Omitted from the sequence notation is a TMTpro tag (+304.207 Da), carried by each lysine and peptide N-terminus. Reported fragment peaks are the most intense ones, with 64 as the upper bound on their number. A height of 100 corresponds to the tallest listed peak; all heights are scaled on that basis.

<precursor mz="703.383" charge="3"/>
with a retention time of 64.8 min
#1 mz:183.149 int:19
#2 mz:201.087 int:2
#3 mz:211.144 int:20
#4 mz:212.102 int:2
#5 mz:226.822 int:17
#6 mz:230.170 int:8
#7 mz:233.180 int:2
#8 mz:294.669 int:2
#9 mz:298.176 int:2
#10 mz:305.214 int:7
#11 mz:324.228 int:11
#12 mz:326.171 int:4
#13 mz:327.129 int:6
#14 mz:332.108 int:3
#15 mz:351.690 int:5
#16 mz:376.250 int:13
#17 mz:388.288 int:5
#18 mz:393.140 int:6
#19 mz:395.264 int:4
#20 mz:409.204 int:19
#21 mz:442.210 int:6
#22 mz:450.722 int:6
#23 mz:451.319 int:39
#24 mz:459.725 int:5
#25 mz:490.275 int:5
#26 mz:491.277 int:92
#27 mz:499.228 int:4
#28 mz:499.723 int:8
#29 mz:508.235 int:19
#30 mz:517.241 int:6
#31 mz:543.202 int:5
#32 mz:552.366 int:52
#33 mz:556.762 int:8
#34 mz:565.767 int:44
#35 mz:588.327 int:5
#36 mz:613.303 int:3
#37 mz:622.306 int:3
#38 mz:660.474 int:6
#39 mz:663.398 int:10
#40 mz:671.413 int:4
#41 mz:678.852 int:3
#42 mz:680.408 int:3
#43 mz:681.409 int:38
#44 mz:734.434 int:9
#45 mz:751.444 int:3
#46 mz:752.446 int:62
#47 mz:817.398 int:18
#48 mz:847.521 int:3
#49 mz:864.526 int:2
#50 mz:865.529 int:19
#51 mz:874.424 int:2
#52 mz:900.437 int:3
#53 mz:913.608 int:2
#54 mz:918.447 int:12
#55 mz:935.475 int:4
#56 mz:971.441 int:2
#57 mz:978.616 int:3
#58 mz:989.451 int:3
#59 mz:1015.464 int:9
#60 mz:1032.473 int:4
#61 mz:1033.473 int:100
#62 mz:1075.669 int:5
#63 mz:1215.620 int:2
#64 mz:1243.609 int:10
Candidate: ADPNDTDPLLAETK
Confidence: very high, 99%
Close rivals: none close
PTMs: only the fixed ones | Molecular formula: C79[13C]14H152N18[15N]4O32 | Calculated mass: 2107.1294 Da | Share of listed intensity explained: 73% | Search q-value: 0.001 | Protein: Thiol:disulfide interchange protein (dsbD, Q6MIB0) | Residues: 77-90 | Organism: Bdellovibrio bacteriovorus | Cleavage: one end was not made by the enzyme | Residues whose order the peaks leave open: N4-D5
Identified fragments: 451.319 y1 | 552.366 y2 | 681.409 y3 | 752.446 y4 | 865.529 y5 | 978.616 y6 | 1075.669 y7 | 376.250 b1 | 491.277 b2 | 588.327 b3 | 817.398 b5 | 918.447 b6 | 1033.473 b7 | 1243.609 b9 | 663.398 y3-H2O | 734.434 y4-H2O | 847.521 y5-H2O | 900.437 b6-H2O | 1015.464 b7-H2O | 1215.620 a9 | 183.149 PL-CO internal | 201.087 AE internal | 211.144 PL internal | 212.102 PN internal | 324.228 PLL internal | 326.171 DPL internal | 327.129 DPN internal | 332.108 DTD internal | 395.264 PLLA internal | 543.202 PNDTD internal | 305.214 tag ion

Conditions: enzyme=trypsin. Recorded on Orbitrap Fusion Lumos.